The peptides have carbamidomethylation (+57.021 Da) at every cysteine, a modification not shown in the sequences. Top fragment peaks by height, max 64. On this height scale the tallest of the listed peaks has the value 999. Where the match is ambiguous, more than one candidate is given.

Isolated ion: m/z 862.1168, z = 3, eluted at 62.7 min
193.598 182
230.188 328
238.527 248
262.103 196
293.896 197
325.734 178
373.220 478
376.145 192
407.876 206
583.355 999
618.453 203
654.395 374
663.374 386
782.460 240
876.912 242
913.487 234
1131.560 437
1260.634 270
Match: EAGKPVVVATQMLESMMQAPLPTR (strong)
Mass error: +2.4 ppm | Intensity explained: 56% | Cleavages seen: 6 of 23 | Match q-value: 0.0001 | Protein's organism: Toxoplasma gondii | Stretches of unproven order: E1-E14, S15-M16, P20-L21, P22-R24
Ions assigned: 373.220 y3 | 583.355 y5 | 654.395 y6 | 782.460 y7 | 913.487 y8 | 1131.560 y10 | 663.374 b7-H2O

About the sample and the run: The sample derives from Toxoplasma gondii GT1. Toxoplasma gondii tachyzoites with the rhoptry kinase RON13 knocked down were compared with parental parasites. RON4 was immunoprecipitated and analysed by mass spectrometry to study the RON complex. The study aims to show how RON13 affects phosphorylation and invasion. The proteins were cleaved with trypsin. Instrument: Q Exactive Plus.